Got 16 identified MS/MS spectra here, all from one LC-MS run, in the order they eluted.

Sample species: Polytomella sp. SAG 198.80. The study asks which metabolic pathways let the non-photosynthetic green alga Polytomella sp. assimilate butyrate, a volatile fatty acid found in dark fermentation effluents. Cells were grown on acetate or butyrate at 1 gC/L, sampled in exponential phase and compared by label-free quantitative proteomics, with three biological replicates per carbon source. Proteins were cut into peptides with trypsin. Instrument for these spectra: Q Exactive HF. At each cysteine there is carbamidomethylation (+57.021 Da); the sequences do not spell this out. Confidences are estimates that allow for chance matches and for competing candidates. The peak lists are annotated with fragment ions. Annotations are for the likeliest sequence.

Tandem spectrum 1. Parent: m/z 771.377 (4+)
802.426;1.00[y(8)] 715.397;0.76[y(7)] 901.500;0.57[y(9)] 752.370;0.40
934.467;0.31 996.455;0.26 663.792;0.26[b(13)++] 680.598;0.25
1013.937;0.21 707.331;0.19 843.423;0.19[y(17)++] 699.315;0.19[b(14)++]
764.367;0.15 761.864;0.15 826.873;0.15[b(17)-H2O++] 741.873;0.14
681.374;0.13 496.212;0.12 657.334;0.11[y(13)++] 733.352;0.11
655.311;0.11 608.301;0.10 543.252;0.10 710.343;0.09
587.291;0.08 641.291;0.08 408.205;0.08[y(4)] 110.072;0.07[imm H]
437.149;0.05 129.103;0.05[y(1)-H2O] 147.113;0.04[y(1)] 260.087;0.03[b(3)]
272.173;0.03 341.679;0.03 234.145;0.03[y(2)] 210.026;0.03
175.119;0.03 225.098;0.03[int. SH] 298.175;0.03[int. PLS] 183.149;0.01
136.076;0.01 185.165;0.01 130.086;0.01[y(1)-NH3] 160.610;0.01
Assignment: SGDPLSHGHVDSHASSVVSTSHVSPPLSSSK - 90%
Cleavages seen: 10 of 30 | Measured neutral mass: 3081.479 Da

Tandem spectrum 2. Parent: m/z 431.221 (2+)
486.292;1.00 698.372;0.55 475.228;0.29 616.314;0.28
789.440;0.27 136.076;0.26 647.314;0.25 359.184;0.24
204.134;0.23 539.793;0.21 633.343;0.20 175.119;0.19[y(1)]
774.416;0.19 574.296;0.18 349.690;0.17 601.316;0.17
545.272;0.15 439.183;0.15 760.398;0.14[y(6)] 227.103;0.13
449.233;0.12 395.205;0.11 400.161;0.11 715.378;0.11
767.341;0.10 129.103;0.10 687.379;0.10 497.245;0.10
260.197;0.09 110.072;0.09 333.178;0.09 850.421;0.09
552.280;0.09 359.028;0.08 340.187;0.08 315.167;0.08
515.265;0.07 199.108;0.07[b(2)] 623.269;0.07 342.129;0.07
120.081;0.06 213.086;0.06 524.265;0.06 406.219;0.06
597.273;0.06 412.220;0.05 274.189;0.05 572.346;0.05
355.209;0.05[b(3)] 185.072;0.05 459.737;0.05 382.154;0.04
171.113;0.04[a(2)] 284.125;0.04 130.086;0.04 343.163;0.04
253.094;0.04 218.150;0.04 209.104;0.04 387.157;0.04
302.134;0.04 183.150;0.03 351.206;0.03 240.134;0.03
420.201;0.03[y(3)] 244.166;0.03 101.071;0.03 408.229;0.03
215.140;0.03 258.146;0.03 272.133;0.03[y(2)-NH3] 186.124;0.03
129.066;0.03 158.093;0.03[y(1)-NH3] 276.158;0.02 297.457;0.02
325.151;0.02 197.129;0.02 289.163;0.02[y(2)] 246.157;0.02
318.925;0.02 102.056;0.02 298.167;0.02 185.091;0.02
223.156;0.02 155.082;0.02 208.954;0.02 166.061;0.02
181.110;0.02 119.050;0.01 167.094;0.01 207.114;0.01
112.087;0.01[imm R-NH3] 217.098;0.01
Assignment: TPRSMNR - 90%
Cleavages seen: 6 of 6 | Measured neutral mass: 860.427 Da

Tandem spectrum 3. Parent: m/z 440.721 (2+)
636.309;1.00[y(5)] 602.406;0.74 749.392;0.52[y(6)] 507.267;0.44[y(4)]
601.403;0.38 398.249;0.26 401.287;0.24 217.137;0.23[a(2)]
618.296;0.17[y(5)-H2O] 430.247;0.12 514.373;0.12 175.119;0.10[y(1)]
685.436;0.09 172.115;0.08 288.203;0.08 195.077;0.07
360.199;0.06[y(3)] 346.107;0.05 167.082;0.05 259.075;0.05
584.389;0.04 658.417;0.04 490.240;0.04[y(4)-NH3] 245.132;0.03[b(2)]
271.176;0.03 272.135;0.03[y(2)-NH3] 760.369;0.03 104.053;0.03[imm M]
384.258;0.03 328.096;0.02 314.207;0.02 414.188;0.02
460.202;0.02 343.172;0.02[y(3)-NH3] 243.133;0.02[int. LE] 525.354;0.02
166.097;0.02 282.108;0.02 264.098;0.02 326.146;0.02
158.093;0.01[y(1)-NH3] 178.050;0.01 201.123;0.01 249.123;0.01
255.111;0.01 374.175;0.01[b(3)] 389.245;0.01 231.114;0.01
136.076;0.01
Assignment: MLEFANR - 99%
Cleavages seen: 5 of 6 | Measured neutral mass: 879.427 Da

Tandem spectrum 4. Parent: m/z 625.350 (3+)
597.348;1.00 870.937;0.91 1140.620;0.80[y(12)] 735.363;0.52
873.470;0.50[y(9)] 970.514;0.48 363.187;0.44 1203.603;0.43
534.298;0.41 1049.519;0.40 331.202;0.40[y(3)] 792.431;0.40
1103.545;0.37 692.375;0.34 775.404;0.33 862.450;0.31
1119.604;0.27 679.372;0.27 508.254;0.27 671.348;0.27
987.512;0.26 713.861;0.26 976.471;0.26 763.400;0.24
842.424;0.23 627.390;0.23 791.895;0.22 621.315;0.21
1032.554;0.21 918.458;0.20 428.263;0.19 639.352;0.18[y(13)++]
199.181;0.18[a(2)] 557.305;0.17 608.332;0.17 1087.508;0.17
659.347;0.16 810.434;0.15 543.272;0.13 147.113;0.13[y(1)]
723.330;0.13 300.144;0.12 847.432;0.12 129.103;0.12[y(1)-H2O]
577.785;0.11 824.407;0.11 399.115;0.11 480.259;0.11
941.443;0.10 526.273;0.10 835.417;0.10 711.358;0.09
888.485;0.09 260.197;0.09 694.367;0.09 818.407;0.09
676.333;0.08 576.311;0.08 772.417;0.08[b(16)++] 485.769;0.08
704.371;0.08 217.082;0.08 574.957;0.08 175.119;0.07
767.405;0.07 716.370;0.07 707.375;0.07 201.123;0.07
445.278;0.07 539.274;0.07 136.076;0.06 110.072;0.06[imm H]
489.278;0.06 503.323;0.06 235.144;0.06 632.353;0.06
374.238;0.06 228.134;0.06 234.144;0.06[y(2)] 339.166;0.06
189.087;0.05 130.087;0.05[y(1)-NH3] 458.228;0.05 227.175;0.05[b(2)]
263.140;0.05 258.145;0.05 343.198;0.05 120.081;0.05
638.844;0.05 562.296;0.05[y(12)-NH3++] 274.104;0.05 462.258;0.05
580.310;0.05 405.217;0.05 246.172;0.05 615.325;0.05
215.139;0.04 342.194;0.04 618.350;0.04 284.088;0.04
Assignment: ILDALAHPVAPSSTAVPSK - 90%
Cleavages seen: 7 of 18 | Measured neutral mass: 1873.028 Da

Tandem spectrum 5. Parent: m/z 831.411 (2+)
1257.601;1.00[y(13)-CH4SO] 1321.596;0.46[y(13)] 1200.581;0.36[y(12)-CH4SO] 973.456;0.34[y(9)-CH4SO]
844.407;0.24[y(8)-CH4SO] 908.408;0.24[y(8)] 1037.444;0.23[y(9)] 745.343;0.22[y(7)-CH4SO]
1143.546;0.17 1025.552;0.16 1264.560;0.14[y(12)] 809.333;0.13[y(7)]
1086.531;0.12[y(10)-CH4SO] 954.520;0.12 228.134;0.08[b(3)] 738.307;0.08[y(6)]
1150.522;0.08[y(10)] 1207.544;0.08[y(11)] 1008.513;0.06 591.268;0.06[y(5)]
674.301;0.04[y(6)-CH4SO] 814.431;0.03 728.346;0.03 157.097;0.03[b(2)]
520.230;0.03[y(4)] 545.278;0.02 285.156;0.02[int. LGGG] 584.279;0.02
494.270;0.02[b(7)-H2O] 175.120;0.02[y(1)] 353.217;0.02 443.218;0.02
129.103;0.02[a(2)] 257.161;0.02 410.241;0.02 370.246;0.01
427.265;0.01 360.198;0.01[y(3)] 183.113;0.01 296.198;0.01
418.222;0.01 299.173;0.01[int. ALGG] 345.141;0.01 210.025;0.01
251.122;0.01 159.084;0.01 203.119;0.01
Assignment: GVALGGGLEVAM(+15.99)ACNAR - 99%
Cleavages seen: 14 of 16 | Measured neutral mass: 1660.807 Da

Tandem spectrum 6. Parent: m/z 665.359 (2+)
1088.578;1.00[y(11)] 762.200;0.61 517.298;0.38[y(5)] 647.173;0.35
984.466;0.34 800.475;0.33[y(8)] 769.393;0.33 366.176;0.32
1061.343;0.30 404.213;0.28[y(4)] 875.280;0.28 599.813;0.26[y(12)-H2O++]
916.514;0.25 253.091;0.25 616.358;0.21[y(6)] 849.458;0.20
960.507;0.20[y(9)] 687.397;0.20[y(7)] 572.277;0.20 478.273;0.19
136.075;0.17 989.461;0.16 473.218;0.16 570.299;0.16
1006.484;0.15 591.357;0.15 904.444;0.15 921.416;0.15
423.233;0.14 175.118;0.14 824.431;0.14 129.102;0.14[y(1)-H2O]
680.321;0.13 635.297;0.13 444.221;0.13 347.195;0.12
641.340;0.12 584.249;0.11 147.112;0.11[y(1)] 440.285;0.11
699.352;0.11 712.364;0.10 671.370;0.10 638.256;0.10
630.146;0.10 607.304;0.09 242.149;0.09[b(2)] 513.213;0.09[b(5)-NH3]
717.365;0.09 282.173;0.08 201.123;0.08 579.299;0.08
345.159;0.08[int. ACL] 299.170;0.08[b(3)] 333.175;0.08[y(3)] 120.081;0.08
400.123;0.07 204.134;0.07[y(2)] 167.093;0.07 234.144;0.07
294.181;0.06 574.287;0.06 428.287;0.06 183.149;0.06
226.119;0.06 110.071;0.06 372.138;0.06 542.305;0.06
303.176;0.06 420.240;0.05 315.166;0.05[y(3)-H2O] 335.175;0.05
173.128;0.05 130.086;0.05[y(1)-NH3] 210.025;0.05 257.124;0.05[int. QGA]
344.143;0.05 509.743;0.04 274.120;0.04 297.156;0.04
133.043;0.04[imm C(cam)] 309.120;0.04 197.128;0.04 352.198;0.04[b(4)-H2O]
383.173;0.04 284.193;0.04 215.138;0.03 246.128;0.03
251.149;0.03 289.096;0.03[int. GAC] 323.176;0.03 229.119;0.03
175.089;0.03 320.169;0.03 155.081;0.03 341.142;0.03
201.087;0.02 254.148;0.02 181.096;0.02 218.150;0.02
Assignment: IQGACLAVIAEGK - 90%
Cleavages seen: 11 of 12 | Measured neutral mass: 1328.703 Da

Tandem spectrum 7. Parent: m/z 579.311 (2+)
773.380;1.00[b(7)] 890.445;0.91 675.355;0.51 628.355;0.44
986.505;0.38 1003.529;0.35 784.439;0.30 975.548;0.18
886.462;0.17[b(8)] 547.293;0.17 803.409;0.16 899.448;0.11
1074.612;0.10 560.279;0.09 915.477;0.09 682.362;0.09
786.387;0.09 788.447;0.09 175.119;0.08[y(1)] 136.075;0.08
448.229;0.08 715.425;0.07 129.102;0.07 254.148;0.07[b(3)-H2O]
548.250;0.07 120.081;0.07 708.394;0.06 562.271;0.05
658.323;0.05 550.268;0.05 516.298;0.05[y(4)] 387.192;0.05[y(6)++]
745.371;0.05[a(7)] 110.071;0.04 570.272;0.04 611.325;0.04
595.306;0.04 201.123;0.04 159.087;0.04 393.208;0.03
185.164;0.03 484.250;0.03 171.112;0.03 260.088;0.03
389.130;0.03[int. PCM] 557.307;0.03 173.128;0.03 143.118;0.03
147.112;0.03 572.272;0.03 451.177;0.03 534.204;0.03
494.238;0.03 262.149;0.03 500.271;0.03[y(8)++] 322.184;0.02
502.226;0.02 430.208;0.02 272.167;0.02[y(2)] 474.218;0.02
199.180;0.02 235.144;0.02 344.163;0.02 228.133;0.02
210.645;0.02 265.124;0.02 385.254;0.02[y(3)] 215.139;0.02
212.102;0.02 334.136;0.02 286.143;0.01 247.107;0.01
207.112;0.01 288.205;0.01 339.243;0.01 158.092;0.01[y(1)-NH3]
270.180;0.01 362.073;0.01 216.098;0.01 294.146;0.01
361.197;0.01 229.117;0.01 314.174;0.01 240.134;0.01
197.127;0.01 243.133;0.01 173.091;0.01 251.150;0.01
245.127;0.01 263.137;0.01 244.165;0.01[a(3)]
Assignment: GTILPCMLPR - 98%
Cleavages seen: 6 of 9 | Measured neutral mass: 1156.607 Da

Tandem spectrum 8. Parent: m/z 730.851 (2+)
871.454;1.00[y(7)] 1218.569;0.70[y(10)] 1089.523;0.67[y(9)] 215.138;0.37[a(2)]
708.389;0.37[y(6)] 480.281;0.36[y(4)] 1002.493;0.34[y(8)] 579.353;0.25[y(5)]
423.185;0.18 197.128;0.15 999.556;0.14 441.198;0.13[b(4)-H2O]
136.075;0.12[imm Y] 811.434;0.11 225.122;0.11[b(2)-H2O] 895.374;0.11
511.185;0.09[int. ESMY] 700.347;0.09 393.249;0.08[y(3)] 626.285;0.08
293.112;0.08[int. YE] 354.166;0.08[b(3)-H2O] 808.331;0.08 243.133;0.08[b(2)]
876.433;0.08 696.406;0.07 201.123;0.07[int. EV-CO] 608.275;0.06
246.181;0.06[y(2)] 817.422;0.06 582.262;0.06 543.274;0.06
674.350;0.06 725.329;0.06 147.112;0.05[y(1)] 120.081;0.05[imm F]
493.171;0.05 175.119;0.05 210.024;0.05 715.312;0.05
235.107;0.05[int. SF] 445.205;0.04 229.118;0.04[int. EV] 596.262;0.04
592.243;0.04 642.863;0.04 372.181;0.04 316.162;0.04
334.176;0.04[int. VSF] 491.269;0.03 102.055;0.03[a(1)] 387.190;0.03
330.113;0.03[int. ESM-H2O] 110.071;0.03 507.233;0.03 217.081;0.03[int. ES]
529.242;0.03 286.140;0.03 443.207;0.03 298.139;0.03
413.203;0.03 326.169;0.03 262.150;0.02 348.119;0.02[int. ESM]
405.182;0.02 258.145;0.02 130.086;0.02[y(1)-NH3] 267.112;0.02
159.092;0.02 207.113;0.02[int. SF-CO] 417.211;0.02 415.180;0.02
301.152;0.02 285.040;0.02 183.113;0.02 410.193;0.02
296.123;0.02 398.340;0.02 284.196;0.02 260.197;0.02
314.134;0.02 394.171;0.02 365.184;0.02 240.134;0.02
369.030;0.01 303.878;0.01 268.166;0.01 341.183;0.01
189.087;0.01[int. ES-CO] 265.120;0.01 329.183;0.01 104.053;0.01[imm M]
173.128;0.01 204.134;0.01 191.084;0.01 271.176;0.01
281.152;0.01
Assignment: EIESMYEVSFVK - 99%
Cleavages seen: 10 of 11 | Measured neutral mass: 1459.687 Da

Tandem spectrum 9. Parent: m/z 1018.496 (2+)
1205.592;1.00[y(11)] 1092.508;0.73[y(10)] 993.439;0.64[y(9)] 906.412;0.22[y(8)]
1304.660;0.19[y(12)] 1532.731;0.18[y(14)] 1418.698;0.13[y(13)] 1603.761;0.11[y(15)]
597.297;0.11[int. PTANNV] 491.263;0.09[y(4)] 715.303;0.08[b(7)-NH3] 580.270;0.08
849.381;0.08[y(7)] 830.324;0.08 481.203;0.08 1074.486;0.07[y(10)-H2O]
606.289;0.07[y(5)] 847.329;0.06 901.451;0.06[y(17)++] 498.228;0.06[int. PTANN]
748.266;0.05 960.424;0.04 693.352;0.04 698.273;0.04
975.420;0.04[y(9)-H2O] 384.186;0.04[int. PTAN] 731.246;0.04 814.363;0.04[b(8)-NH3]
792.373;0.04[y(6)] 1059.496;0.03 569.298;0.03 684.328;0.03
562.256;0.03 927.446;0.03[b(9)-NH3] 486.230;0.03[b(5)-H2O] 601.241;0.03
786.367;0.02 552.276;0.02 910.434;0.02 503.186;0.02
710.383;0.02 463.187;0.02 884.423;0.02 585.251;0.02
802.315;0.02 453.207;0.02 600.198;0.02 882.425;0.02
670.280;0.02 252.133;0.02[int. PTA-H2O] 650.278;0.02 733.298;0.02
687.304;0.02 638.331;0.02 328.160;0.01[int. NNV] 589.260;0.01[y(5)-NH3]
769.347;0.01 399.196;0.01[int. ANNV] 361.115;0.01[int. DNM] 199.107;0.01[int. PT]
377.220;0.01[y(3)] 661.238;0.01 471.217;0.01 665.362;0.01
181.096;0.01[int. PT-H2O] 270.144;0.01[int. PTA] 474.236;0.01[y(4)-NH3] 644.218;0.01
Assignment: FSPTANNVIVSGGWDNMVK - 99%
Cleavages seen: 14 of 18 | Measured neutral mass: 2034.977 Da

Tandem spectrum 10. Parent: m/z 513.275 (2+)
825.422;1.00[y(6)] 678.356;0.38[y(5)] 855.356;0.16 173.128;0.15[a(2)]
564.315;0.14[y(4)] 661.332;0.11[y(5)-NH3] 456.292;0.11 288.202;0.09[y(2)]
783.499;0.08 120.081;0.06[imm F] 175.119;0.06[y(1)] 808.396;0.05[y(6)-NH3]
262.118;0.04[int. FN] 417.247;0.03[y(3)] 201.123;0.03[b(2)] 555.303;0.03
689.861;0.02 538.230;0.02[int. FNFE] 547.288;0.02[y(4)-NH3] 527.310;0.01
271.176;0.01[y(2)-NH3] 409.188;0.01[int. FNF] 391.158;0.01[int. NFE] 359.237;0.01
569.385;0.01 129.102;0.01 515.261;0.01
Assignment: SLFNFEIR - 99%
Cleavages seen: 6 of 7 | Measured neutral mass: 1024.535 Da

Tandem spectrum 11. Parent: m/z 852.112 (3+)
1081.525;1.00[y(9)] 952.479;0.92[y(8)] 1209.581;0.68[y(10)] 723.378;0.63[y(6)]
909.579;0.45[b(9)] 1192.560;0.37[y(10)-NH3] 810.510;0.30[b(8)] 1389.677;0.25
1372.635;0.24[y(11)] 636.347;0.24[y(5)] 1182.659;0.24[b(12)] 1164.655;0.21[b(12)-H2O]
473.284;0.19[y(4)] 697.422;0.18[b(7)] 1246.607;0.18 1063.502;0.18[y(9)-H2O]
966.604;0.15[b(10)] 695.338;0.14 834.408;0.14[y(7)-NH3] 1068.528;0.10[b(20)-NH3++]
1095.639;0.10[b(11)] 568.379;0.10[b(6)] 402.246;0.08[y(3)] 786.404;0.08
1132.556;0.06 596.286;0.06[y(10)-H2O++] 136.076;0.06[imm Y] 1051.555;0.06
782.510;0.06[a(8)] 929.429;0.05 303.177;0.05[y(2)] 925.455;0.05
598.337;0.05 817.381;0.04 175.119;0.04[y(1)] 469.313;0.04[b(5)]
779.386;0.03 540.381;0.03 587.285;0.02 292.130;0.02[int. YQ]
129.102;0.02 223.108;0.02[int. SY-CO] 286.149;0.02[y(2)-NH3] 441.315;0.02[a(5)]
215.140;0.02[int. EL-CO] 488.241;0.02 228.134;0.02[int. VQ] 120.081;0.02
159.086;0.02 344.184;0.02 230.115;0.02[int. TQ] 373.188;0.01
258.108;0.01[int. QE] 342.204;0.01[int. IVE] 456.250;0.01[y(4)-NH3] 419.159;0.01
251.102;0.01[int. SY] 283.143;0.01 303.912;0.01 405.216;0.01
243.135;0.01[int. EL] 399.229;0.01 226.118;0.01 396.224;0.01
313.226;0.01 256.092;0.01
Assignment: KLGGIVELVGESYQETQSYAVQR - 99%
Cleavages seen: 17 of 22 | Measured neutral mass: 2553.314 Da

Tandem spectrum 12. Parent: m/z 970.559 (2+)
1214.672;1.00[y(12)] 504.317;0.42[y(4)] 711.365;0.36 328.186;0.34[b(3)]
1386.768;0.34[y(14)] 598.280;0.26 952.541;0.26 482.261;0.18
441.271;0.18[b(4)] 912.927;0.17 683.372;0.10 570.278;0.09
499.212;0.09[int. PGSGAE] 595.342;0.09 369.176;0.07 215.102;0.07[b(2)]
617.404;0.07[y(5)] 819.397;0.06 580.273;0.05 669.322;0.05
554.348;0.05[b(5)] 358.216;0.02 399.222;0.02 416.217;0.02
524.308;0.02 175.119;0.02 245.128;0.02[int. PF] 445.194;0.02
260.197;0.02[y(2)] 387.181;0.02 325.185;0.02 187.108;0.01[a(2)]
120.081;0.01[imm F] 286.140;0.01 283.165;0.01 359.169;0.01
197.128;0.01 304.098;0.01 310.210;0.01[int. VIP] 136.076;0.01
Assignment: DVLIITAPGSGAEVIPFLK - 90%
Cleavages seen: 8 of 18 | Measured neutral mass: 1939.103 Da

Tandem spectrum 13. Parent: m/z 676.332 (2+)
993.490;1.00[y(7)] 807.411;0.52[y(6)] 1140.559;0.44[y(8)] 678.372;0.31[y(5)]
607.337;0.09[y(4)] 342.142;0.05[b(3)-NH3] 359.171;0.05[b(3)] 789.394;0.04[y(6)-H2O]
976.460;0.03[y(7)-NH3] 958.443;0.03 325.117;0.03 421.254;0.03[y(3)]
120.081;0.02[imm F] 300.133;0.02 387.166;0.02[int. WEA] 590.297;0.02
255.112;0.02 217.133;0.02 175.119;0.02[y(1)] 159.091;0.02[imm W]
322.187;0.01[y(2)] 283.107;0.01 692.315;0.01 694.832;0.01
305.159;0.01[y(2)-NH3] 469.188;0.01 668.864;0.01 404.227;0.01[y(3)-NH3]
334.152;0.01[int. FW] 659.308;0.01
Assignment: NPFWEAWVFR - 99%
Cleavages seen: 8 of 9 | Measured neutral mass: 1350.649 Da

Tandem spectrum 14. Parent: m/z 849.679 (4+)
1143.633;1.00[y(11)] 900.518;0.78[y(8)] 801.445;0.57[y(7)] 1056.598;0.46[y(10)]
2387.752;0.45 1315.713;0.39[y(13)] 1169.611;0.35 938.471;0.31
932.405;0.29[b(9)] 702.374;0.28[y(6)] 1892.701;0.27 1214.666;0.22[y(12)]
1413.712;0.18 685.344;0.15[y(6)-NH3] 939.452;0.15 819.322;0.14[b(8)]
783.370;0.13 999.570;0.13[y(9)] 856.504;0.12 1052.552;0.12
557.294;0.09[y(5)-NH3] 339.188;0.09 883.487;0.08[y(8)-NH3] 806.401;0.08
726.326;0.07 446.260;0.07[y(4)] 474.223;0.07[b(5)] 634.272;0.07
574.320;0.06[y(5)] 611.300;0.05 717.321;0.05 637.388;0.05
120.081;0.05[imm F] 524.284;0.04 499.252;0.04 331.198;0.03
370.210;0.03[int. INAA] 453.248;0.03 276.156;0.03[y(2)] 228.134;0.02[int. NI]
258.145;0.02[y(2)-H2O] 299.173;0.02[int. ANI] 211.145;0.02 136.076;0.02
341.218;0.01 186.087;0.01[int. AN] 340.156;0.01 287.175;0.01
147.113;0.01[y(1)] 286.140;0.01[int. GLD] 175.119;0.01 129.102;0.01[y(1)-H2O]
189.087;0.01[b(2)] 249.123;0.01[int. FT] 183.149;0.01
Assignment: TSGLDCANISFTTTEINAALTASGVVVQQGLEK - 99%
Cleavages seen: 16 of 32 | Measured neutral mass: 3394.687 Da

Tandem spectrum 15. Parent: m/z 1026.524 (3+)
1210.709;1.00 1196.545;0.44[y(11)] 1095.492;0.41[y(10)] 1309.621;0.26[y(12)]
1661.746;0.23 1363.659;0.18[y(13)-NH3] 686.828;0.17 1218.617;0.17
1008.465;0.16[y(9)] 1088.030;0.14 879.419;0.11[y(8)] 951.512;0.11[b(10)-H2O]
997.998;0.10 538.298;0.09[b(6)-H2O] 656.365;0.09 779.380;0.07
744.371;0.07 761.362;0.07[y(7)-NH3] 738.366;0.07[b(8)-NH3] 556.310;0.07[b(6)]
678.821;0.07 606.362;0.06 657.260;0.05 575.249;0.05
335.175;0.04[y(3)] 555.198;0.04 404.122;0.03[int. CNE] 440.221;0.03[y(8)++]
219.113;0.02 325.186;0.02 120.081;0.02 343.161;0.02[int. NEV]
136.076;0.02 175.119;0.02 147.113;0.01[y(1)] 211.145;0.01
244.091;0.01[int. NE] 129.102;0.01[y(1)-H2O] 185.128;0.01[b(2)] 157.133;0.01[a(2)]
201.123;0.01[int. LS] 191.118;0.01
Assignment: ALSQGVQATLCNEVLIALTSETEQSVGMK - 90%
Cleavages seen: 9 of 28 | Measured neutral mass: 3076.550 Da

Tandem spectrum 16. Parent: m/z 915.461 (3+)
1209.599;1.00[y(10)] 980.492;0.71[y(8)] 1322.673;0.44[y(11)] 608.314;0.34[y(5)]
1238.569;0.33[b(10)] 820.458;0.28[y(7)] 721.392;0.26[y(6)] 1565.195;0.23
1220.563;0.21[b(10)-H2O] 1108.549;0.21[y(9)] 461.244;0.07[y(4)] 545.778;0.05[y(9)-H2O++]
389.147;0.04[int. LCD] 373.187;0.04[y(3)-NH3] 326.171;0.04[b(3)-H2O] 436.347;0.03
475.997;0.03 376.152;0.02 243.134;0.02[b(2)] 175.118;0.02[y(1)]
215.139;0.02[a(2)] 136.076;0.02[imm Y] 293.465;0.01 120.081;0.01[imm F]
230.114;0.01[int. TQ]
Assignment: LETLCDLYETIAITQCVIFANTR - 99%
Cleavages seen: 11 of 22 | Measured neutral mass: 2743.361 Da